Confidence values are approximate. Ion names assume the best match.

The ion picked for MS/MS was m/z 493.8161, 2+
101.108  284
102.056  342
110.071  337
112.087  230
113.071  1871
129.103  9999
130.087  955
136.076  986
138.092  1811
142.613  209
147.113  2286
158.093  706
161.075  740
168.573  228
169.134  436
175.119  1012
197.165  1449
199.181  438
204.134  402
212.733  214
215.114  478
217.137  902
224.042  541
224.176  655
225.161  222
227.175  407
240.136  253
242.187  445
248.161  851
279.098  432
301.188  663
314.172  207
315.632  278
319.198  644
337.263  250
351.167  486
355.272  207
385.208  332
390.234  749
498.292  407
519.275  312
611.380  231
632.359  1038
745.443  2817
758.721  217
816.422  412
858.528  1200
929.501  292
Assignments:
y1 +K: 147.11
y2 +T: 248.16
y3 +A: 319.20
y4 +A: 390.23
y5 +E: 519.28
y6 +L: 632.36
y7 +I: 745.44
y8 +L: 858.53
b2 +KL: 242.19
b3 +I: 355.27
y1-H2O: 129.10
y1-NH3: 130.09
y3-H2O: 301.19
b2-H2O: 224.18
b2-NH3: 225.16
b3-H2O: 337.26
a1: 101.11
internal-LEA: 314.17
internal-LEAA: 385.21
immonium E: 102.06
Candidates, best first:
- KLILEAATK (prob. 99%)
PTMs: none
Error: +0.5 ppm
Share of listed intensity explained: 60%
Organism: Bacillus subtilis
Precursor neutral mass: 985.618 Da
Order not fixed by the main ion series: none

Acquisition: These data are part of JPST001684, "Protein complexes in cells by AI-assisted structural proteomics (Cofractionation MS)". Sample organism: Bacillus subtilis subsp. subtilis str. 168. Sample details: strain: 168. Digested with trypsin. Measurements were performed with Q Exactive as the instrument.